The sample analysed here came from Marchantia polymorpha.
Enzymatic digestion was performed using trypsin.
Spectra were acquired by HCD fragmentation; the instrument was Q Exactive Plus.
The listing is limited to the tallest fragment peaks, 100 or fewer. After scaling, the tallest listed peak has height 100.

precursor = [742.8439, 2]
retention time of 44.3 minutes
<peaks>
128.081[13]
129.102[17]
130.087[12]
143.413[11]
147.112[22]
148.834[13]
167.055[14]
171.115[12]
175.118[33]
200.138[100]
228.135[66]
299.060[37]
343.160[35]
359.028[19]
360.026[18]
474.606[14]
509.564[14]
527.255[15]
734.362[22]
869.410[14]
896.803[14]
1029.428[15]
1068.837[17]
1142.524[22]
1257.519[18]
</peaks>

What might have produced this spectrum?
NLDLC[+57.0215]DQVNHEK
Certainty: very high, 99%
Competing matches: none

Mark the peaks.
* 147.112 = y1
* 527.255 = y4
* 869.410 = y7
* 1142.524 = y9
* 228.135 = b2
* 343.160 = b3
* 129.102 = y1-H2O
* 130.087 = y1-NH3
* 200.138 = a2

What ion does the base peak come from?
The peak at m/z 200.138 belongs to a2, i.e. the first 2 residues (NL), charge 1+, minus CO.

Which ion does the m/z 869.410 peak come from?
m/z 869.410 is assigned as y7, that is, the last 7 residues (DQVNHEK), charge 1+.

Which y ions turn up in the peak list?
y1, y4, y7 and y9.

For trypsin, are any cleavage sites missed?
None present.